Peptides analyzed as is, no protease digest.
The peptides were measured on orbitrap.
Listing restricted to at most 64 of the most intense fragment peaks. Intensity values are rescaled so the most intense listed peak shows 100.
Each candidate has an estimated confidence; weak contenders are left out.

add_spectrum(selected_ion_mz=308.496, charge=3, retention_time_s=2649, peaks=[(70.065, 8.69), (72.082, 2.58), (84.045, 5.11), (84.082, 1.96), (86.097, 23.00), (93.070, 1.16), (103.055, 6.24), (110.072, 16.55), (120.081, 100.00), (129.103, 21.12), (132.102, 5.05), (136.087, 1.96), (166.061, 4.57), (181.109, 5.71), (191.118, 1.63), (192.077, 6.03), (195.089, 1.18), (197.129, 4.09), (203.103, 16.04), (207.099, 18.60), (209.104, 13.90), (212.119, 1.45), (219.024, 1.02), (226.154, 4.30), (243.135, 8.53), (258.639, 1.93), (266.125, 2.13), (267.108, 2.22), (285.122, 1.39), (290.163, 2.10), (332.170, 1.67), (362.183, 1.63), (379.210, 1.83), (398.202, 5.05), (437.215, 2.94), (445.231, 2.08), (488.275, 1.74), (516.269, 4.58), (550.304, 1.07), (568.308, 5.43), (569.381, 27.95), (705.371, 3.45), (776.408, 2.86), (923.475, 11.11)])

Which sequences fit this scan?
AHGLFHEL
Match probability: 0.85

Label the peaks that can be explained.
84.045 = immonium E-H2O, 86.097 = immonium L/I, 110.072 = immonium H, 120.081 = immonium F, 132.102 = y1, 181.109 = a2, 195.089 = internal HG, 209.104 = b2, 243.135 = y2-H2O, 266.125 = b3, 267.108 = internal HE, 332.170 = b6²⁺, 379.210 = b4, 398.202 = y3, 923.475 = p

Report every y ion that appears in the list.
y1 and y3.

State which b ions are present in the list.
b2, b3, b4 and b6.

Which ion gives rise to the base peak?
m/z 120.081 represents immonium F, namely the immonium ion of phenylalanine.

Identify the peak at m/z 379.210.
The ion b4 accounts for m/z 379.210: the first 4 residues (AHGL), charge 1+.